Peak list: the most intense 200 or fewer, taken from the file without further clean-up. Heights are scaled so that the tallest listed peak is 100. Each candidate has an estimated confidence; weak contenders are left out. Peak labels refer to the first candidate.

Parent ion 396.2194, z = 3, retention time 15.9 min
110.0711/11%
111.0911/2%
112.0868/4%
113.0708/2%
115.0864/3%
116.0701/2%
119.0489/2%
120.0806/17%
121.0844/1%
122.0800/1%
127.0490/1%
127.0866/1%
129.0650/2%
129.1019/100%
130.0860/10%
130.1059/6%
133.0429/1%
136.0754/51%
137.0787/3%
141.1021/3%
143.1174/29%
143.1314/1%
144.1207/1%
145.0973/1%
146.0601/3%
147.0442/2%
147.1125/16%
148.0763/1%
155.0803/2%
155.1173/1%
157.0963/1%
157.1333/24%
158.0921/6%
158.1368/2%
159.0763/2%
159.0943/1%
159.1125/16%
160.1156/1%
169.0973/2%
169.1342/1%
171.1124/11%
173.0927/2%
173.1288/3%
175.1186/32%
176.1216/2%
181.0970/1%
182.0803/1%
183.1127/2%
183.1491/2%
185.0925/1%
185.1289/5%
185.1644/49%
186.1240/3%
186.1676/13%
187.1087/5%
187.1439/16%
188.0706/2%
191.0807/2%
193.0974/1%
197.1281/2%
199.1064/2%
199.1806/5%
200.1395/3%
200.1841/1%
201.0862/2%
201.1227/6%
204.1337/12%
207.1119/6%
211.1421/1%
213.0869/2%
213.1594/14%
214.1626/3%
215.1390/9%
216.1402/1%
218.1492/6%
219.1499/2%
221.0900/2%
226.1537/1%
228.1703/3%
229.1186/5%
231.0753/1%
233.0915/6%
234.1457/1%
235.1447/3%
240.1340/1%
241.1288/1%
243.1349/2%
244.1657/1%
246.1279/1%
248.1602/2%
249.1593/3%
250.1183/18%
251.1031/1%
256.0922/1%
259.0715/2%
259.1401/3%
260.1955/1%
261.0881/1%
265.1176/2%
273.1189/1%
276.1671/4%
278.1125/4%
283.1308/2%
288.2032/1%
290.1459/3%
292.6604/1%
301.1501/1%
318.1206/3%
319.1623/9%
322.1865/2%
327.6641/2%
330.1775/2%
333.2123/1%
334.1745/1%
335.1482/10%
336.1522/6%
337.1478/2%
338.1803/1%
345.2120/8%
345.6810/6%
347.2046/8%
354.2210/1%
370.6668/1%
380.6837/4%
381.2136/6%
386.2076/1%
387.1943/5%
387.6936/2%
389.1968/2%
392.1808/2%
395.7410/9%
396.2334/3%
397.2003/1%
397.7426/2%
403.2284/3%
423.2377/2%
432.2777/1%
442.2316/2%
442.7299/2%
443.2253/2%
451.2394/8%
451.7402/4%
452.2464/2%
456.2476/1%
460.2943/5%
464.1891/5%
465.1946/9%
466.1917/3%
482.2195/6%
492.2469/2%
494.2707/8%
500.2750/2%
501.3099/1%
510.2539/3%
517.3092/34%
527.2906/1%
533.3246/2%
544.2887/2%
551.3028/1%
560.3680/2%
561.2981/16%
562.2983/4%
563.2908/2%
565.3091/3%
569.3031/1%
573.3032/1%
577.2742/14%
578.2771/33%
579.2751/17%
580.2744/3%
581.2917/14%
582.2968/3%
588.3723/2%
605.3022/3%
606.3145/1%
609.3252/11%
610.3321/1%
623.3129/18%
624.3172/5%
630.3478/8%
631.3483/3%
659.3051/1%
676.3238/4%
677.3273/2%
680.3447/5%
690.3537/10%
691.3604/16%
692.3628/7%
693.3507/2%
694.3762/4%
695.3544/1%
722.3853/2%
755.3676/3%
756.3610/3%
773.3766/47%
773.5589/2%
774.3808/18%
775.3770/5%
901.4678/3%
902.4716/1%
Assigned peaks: 773.38 is y7+ | 175.12 is y1+ | 774.38 is y7+ 13C | 159.11 is a2+ | 561.30 is y5+ | 609.33 is b6-NH3+ | 451.24 is y8++ | 158.09 is y1-NH3+ | 187.11 is b2+ | 387.19 is y7++ | 775.38 is y7+ 13C2 | 676.32 is y6+ | 451.74 is y8++ 13C | 112.09 is imm R-NH3 | 562.30 is y5+ 13C | 290.15 is y2+ | 403.23 is y3+ | 901.47 is y8+ | 755.37 is y7-H2O+ | 544.29 is y10++ | 176.12 is y1+ 13C | 452.25 is y8++ 13C2 | 442.73 is y8-NH3++ | 387.69 is y7++ 13C | 442.23 is y8-H2O++ | 169.10 is b2-H2O+ | 677.33 is y6+ 13C | 610.33 is b6-NH3+ 13C | 160.12 is a2+ 13C | 159.09 is y1-NH3+ 13C | 902.47 is y8+ 13C | 273.12 is y2-NH3+
Ranked matches:
#1 VSVKPDGTLDR (99%)
Mass error: +0.9 ppm
Backbone bonds with an ion: 9 of 10
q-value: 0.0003
Observed mass: 1185.636 Da

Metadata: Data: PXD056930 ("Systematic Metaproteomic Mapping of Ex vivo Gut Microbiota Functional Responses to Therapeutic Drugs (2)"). Sample details: organism: human gut metagenome; material: feces (ex vivo cultured gut microbiota). Protease: trypsin. Which instrument and fragmentation? Orbitrap Exploris 480 and HCD.